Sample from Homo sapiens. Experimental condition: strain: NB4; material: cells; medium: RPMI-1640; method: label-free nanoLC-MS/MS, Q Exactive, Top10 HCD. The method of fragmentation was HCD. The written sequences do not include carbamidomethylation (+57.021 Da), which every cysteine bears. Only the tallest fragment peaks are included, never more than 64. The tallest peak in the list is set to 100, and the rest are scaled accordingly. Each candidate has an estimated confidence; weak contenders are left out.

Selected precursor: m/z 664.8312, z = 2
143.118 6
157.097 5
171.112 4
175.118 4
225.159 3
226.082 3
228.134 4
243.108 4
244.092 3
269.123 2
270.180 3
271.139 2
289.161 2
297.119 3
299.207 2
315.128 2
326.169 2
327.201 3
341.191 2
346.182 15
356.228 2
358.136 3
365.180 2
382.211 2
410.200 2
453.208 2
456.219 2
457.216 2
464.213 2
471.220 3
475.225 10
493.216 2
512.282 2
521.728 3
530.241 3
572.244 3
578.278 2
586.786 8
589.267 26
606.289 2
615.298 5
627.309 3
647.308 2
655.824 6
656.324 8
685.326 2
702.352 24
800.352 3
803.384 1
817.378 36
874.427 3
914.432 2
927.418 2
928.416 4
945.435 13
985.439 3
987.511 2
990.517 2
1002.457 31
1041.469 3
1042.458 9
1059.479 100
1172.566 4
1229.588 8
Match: VGIGGQDLNEGNR (confidence 0.99)
Monoisotopic mass: 1327.6480 Da
Share of listed intensity explained: 90%
Cleavages seen: 12 of 12
Source protein: Plastin-2 (LCP1, P13796)
Species: Homo sapiens
Measured neutral mass: 1327.648 Da
Stretches of unproven order: none
Annotation: int. GI-CO (143.118) | b2 (157.097) | int. GI (171.112) | y1 (175.118) | int. LN (228.134) | int. GGQ (243.108) | int. QD (244.092) | b3 (270.180) | y2 (289.161) | a4 (299.207) | b4 (327.201) | y3 (346.182) | int. GGQD (358.136) | y4-H2O (457.216) | y8-H2O^2 (464.213) | int. QDLN (471.220) | y4 (475.225) | y9-NH3^2 (493.216) | b6 (512.282) | y10-NH3^2 (521.728) | y10^2 (530.241) | y5-NH3 (572.244) | y11-NH3^2 (578.278) | y11^2 (586.786) | y5 (589.267) | y12-H2O^2 (606.289) | y12^2 (615.298) | b7 (627.309) | precursor-H2O^2 (655.824) | precursor-H2O^2 13C (656.324) | y6-NH3 (685.326) | y6 (702.352) | y7-NH3 (800.352) | y7 (817.378) | y8-H2O (927.418) | y8-NH3 (928.416) | y8 (945.435) | y9-NH3 (985.439) | y9 (1002.457) | y10-H2O (1041.469) | y10-NH3 (1042.458) | y10 (1059.479) | y11 (1172.566) | y12 (1229.588)